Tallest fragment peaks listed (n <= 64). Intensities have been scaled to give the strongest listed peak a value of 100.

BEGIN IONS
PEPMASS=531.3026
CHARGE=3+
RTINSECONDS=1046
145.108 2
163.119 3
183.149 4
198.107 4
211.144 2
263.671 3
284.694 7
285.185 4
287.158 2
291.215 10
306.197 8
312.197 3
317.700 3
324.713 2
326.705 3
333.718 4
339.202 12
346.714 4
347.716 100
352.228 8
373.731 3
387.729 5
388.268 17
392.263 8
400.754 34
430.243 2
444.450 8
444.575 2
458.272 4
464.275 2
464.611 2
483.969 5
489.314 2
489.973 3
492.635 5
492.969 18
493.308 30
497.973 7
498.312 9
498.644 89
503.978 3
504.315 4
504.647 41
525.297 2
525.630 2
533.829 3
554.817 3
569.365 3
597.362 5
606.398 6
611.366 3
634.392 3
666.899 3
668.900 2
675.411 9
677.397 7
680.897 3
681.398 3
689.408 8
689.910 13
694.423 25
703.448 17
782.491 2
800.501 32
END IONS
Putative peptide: [iTRAQ4plex]-RGPRT[Phospho]PPITTK[iTRAQ4plex] (prob. 99%)
Modifications: an iTRAQ 4-plex tag on the N-terminus, phosphorylation on T5 and an iTRAQ 4-plex tag on K11; Explained intensity: 60%; Bond coverage: 7 of 10; Species: Homo sapiens; Neutral mass: 1590.886 Da
Fragment annotation: 291.215 y1, 392.263 y2, 493.308 y3, 606.398 y4, 703.448 y5, 352.228 y5 2+, 800.501 y6, 400.754 y6 2+, 306.197 b4 2+, 782.491 y6-H2O, 597.362 y10-H3PO4 2+, 694.423 b5-H3PO4, 347.716 b5-H3PO4 2+, 498.644 precursor-H3PO4 3+, 525.297 precursor-H2O 3+, 525.630 precursor-NH3 3+, 183.149 int(PI-CO), 211.144 int(PI), 312.197 int(PIT), 145.108 tag ion

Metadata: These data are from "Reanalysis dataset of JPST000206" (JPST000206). Species: Homo sapiens. The sample: strain: HCT116; material: cells; extract: IMAC phosphopeptide enrichment; itraq mix: metastatic clone (116, 117) and non-metastatic parent clone (114, 115). The proteins underwent trypsin digestion. Mass spectrometer: LTQ Orbitrap Velos.